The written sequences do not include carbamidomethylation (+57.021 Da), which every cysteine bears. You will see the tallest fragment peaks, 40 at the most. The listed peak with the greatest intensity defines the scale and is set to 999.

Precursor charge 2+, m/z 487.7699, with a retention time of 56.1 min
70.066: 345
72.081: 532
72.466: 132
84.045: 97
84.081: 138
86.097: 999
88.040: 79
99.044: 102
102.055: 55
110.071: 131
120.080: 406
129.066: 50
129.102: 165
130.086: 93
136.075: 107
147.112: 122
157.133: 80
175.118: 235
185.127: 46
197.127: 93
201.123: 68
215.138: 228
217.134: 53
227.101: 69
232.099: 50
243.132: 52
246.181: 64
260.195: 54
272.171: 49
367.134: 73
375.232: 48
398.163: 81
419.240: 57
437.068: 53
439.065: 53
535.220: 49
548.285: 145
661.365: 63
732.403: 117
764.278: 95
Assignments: imm E-H2O (84.05); imm L/I (86.10); a1 (102.06); y1 (175.12); a2 (215.14); b2 (243.13); y3 (419.24); y4 (548.29); y5 (661.37); y6 (732.40)
ID: EIAIELMR, firm
PTMs: none
Elemental formula: C42H75N11O13S
Bonds covered: 5 of 7
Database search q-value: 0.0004
Protein match: Gamma-glutamyl phosphate reductase (proA, A0A0K2GAX5)
Organism: Nitrospira moscoviensis
Measured neutral mass: 973.525 Da
Order not shown by the fragments: E1-I2, L6-M7

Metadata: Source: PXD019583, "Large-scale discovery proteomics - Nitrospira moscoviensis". The sample is from Nitrospira moscoviensis. The sample: run type: fraction series; strain: M-1; genome: NZ_CP011801.1; material: cells; medium: NOB mineral salts medium with nitrite; setting: membrane bioreactor, steady state; extract: soluble protein fraction, high pH reversed-phase fractionated; fraction: high pH fraction 3. The digesting enzyme was trypsin. The data come from Q Exactive.